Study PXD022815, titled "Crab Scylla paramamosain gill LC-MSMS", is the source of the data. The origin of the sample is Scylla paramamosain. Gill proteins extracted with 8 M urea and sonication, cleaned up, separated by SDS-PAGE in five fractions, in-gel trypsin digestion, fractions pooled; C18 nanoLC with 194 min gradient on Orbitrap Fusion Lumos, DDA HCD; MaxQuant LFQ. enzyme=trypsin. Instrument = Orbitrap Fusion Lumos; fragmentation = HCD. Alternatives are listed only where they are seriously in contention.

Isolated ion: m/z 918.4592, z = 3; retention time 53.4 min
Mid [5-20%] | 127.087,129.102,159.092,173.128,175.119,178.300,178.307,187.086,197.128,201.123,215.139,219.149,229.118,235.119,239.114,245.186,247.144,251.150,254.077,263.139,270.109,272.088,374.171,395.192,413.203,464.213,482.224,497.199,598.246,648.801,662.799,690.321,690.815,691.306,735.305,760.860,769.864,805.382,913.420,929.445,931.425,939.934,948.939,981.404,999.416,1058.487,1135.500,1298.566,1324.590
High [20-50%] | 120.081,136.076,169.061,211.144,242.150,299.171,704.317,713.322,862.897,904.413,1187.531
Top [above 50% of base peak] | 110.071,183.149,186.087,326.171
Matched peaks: 110.071 (imm. H), 136.076 (imm. Y), 169.061 (b2-NH3), 173.128 (int SL-CO), 183.149 (int LP-CO), 186.087 (b2), 197.128 (int TL-H2O), 201.123 (int SL), 211.144 (int LP), 215.139 (int TL), 229.118 (int ID), 239.114 (int TH), 242.150 (int QI), 245.186 (y2), 299.171 (b3), 326.171 (int PID), 413.203 (int PIDS), 497.199 (int HTEE), 662.799 (b11 2+), 704.317 (b12-H2O 2+), 713.322 (b12 2+), 760.860 (b13-H2O 2+), 769.864 (b13 2+), 805.382 (b14 2+), 862.897 (b15 2+), 904.413 (b16-H2O 2+), 913.420 (b16 2+), 929.445 (b8), 939.934 (b17-H2O 2+), 948.939 (b17 2+), 1058.487 (b9), 1187.531 (b10), 1324.590 (b11)
Likeliest peptide: GQIQYTHTEEHTLADTALPIDSSLL - very strong
Modified residues: none | Theoretical neutral mass: 2752.3556 Da | Explained intensity: 72% | Protein match: Alpha-2-macroglobulin (O3P69_017494, A0AAW0TWQ8) | Protein positions: 489-513 | Precursor neutral mass: 2752.356 Da | Termini: one end was not made by the enzyme | Order not fixed by the main ion series: G1-Q2, Q4-T8, L18-S23